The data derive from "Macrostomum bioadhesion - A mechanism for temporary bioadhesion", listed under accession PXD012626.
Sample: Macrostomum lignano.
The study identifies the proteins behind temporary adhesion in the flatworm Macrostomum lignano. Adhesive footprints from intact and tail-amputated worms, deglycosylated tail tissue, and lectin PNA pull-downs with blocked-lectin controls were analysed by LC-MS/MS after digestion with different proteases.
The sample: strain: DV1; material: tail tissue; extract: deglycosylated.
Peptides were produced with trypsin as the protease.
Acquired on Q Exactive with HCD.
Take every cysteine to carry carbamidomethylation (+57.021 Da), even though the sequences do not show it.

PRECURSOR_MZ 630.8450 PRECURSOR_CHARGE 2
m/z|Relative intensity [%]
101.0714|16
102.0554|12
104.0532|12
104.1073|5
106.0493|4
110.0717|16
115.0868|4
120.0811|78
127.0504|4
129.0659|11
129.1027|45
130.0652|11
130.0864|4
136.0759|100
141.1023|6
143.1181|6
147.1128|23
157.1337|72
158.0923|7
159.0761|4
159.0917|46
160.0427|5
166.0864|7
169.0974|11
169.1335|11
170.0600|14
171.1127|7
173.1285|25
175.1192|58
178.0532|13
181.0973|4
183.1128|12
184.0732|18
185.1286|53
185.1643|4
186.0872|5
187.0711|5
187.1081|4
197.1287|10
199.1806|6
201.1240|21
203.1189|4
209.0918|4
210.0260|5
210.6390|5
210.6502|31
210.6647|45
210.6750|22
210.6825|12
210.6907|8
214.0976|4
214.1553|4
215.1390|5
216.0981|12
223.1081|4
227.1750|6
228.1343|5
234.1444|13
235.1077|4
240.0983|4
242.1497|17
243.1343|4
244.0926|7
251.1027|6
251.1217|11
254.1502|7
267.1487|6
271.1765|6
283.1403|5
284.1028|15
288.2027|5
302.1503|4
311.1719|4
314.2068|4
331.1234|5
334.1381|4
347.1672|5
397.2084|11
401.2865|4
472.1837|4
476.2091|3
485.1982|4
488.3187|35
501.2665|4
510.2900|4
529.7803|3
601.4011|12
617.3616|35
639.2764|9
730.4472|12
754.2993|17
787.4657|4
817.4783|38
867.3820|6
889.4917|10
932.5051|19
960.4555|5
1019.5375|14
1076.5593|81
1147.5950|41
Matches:
- IAGSDSIESLLR: 99%
Modifications: none; Explained intensity: 37%
Annotated peaks: 175.12 is y1, 288.20 is y2, 401.29 is y3, 488.32 is y4, 617.36 is y5, 730.45 is y6, 817.48 is y7, 932.51 is y8, 1019.54 is y9, 1076.56 is y10, 1147.60 is y11, 185.13 is b2, 242.15 is b3, 158.09 is y1-NH3, 271.18 is y2-NH3, 501.27 is y9-H2O++, 529.78 is y10-H2O++, 311.17 is b4-H2O, 157.13 is a2, 214.16 is a3, 216.10 is AGS internal, 314.21 is SLL internal, 331.12 is AGSD internal, 102.06 is imm E